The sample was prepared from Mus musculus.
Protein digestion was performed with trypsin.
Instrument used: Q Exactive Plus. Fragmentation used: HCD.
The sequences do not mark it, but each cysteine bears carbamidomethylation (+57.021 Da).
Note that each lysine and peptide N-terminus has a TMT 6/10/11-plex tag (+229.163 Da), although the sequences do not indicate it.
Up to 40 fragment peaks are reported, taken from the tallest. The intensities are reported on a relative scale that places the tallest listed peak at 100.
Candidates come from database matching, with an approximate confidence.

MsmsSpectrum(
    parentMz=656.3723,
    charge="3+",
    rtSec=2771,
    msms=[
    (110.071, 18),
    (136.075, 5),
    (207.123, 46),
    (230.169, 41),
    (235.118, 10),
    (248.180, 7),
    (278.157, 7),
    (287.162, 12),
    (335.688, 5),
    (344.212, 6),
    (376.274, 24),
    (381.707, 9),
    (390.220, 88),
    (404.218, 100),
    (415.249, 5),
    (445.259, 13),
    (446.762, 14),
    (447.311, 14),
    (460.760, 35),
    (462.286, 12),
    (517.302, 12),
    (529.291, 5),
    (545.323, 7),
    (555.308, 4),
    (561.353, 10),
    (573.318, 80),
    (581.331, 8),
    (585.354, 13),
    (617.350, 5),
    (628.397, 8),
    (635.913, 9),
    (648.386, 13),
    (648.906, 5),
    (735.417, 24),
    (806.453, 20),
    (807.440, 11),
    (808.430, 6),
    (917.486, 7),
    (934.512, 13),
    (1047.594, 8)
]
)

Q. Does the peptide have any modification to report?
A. No, none.

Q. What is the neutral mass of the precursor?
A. In daltons, 1966.095, from (m/z − 1.00728) × 3.

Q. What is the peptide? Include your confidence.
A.
1. NTQPHLLQASSNAK (secure, 99%)

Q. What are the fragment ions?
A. [(110.071, "H immonium"), (207.123, "int. PH-CO"), (230.169, "intact tag"), (235.118, "int. PH"), (344.212, "b1"), (376.274, "y1"), (404.218, "b5(2+)"), (445.259, "b2"), (447.311, "y2"), (460.760, "b6(2+)"), (517.302, "b7(2+)"), (545.323, "a3"), (555.308, "b3-H2O"), (561.353, "y3"), (573.318, "b3"), (581.331, "b8(2+)"), (648.386, "y4"), (735.417, "y5"), (806.453, "y6"), (917.486, "y7-NH3"), (934.512, "y7"), (1047.594, "y8")]

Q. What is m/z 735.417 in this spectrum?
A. That's y5 at m/z 735.417, in other words the last 5 residues (SSNAK), charge 1+.

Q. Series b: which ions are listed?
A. b1, b2, b3, b5, b6, b7 and b8.

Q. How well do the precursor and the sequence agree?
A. The mass error is -2.6 ppm, as the calculated m/z is 656.3740.